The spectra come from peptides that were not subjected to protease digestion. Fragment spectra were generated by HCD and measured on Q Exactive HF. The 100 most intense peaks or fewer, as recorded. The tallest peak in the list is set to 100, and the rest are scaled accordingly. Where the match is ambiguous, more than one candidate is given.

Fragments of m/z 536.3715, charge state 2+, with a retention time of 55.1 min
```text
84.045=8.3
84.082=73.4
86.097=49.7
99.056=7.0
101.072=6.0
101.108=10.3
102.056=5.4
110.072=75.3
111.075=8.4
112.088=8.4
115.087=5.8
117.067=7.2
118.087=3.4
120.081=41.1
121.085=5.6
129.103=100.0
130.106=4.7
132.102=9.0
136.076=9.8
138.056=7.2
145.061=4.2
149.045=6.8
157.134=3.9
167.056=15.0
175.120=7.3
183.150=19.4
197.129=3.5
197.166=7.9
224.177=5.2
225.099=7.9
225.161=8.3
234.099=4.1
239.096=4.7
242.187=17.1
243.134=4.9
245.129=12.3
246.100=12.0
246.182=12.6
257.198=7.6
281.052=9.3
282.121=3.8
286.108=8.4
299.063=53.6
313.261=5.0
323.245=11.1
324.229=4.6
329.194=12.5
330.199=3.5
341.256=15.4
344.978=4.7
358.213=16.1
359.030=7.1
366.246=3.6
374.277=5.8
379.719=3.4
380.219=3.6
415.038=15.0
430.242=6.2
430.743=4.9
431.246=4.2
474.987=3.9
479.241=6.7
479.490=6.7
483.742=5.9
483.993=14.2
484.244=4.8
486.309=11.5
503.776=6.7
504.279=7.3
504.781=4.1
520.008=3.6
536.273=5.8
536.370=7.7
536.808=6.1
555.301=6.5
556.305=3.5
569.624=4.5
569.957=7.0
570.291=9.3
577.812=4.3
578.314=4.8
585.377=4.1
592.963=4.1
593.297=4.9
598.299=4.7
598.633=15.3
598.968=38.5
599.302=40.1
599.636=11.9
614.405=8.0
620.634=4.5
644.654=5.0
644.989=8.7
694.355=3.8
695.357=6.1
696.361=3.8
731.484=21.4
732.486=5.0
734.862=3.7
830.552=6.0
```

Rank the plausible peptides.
{"KLVPFLKKV": "very high"}

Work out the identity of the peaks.
y1 +V at 118.087, y2 +K at 246.182, y3 +K at 374.277, y6 +PFL at 731.484, y6^2 at 366.246, y7 +V at 830.552, b2 +KL at 242.187, b3 +V at 341.256, b5 +PF at 585.377, b2-H2O at 224.177, b2-NH3 at 225.161, b3-H2O at 323.245, b3-NH3 at 324.229, a1 at 101.108, a3 at 313.261, precursor^2 at 536.370, internal PFL at 358.213, internal PFLK at 486.309, internal PFLKK at 614.405, Imm-K-NH3 at 84.082, Imm-L/I at 86.097, Imm-F at 120.081, Imm-F iso1 at 121.085, y6 iso1 at 732.486